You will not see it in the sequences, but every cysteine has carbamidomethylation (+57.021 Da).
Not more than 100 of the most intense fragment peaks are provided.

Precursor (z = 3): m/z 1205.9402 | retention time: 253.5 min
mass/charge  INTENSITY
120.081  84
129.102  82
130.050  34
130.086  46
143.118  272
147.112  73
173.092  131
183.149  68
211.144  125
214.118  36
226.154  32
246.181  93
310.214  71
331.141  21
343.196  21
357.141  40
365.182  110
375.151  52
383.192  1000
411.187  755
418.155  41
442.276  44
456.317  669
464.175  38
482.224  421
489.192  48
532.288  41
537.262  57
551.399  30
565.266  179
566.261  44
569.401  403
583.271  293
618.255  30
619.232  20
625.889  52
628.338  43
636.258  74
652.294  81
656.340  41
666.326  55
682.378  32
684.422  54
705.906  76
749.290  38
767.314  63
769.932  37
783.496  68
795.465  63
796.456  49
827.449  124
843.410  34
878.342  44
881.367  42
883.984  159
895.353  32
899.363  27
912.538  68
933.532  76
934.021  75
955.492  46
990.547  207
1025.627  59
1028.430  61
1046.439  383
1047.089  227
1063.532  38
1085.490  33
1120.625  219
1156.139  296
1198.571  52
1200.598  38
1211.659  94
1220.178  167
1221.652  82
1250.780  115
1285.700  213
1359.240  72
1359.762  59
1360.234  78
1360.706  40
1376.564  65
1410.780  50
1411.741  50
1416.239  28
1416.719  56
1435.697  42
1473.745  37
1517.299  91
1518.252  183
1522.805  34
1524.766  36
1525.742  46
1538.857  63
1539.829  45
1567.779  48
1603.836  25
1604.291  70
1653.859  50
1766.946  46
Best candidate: (pyro)-QEGIATSDNFMQAFLNVLDQCPKLEVDIPLVK
Probability correct: 99%
Next best: n/a
PTMs: cyclisation to pyroglutamate on the N-terminus | Formula: C161H255N39O51S2 | Monoisotopic mass: 3614.8001 Da | Explained intensity: 78% | Cleavages seen: 26 of 31 | Protein: Eukaryotic translation initiation factor 4 gamma 2 (EIF4G2, P78344) | Position in protein: 609-640 | Organism: Homo sapiens | Observed mass: 3614.799 Da
Assigned peaks: 120.081 [imm. F], 129.102 [y1-H2O], 130.086 [y1-NH3], 147.112 [y1], 173.092 [AT internal], 183.149 [IP-CO internal], 211.144 [IP internal], 214.118 [NV internal], 226.154 [PK internal], 246.181 [y2], 310.214 [PLV internal], 331.141 [MQA internal], 343.196 [GIAT internal], 375.151 [ATSD internal], 383.192 [a4], 411.187 [b4], 418.155 [TSDN internal], 456.317 [y4], 464.175 [SDNF internal], 482.224 [b5], 565.266 [b6-H2O], 569.401 [y5], 583.271 [b6], 625.889 [y11^2], 652.294 [b7-H2O], 682.378 [PKLEVD internal], 684.422 [y6], 705.906 [y12^2], 767.314 [b8-H2O], 769.932 [y13^2], 783.496 [y7], 827.449 [y14^2], 881.367 [b9-H2O], 883.984 [y15^2], 899.363 [b9], 912.538 [y8], 933.532 [y16^2], 990.547 [y17^2], 1025.627 [y9], 1028.430 [b10-H2O], 1046.439 [b10], 1047.089 [y18^2], 1120.625 [y19^2], 1156.139 [y20^2], 1211.659 [y21-NH3^2], 1220.178 [y21^2], 1250.780 [y11], 1285.700 [y22^2], 1359.240 [y23^2], 1376.564 [b13], 1410.780 [y12], 1416.239 [y24^2], 1473.745 [y25^2], 1517.299 [y26^2], 1538.857 [y13], 1567.779 [y27^2], 1653.859 [y14], 1766.946 [y15]

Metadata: The sample was sourced from Homo sapiens. Single-run proteomic profiling of ovarian cancer cell lines, immortalized ovarian surface epithelial cells, primary fallopian tube epithelial cells and high-grade serous ovarian tumours. Cell lines fall into epithelial, clear cell and mesenchymal proteome groups, compared with tumour tissue. Recorded for this sample: material: cell line; strain: OVCA433. Digested with trypsin. Fragmented by HCD.